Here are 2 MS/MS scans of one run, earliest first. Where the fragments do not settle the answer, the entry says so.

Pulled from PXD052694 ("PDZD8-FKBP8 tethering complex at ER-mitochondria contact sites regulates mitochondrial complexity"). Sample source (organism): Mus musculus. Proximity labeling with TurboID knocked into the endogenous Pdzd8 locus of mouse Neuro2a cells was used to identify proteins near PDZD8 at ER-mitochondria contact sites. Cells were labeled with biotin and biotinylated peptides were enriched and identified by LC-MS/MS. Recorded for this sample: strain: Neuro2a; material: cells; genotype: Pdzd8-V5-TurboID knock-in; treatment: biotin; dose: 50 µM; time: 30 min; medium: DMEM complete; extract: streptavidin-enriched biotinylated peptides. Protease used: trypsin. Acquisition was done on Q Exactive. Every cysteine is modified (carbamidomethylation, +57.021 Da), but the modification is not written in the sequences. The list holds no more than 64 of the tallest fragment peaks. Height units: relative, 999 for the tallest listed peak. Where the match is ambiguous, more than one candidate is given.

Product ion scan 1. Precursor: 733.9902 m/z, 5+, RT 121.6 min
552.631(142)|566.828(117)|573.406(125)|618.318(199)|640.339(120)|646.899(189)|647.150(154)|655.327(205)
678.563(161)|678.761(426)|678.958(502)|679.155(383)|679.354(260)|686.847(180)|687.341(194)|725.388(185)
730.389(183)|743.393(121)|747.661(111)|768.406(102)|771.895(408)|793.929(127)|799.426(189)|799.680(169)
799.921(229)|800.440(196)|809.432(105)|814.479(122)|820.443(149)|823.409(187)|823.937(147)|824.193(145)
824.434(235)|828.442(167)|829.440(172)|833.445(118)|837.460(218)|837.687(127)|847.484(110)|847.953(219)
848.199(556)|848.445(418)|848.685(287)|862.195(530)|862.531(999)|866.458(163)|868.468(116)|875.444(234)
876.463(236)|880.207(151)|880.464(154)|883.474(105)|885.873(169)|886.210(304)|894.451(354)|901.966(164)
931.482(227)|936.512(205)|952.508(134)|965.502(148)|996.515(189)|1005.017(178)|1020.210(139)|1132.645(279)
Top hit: FGAPPHAGGGIGLERVTMLFLGLHNVRQTSMFPR via the M+2 peak - 60%; something unlisted - 40%
Ion assignments: 552.63 -> y14+++ | 618.32 -> y10++ | 678.56 -> y31^5 | 678.76 -> y31^5 13C | 678.96 -> y31^5 13C2 | 679.16 -> y31^5 13C3 | 686.85 -> y11++ | 743.39 -> y12++ | 771.90 -> y13++ | 809.43 -> b17++ | 828.44 -> y14++ | 848.45 -> b25+++ | 901.97 -> y15++ | 931.48 -> b19++ | 996.52 -> b20-NH3++ | 1005.02 -> b20++

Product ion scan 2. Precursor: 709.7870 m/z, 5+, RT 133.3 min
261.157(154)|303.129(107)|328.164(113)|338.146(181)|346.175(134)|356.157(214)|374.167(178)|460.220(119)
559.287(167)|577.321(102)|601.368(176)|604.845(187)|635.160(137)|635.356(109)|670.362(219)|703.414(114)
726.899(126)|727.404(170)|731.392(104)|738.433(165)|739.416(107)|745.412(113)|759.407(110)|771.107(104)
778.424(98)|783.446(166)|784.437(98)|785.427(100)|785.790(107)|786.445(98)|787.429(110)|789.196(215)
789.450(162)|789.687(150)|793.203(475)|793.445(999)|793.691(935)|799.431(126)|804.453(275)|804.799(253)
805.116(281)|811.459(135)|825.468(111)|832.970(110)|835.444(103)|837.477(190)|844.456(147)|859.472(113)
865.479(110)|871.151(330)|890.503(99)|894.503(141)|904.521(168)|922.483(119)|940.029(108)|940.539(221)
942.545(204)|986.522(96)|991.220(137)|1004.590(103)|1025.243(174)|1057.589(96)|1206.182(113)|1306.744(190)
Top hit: STGGAPTFNVTVTMTAKTLVLLMGKEGVHGGLINK via the M+2 peak - 55%; STGGAPTFN[Deamidated]VTVTMTAKTLVLLMGKEGVHGGLINK via the M+1 peak - 35%
Either deamidation, or the instrument picked a heavier isotope.
Ion assignments for the first candidate: 261.16 -> y2+ | 303.13 -> b4+ | 346.18 -> a5+ | 356.16 -> b5-H2O+ | 374.17 -> b5+ | 460.22 -> PTFN internal | 559.29 -> PTFNV internal | 601.37 -> y6+ | 604.85 -> y12++ | 670.36 -> y13++ | 726.90 -> y14++ | 727.40 -> y14++ 13C | 738.43 -> y7+ | 783.45 -> y15++ | 804.45 -> y23+++ | 832.97 -> y16++ | 837.48 -> y8+ | 871.15 -> y25+++ | 894.50 -> y9+ | 940.03 -> y18++ | 940.54 -> y18++ 13C | 991.22 -> y28+++ | 1206.18 -> y23++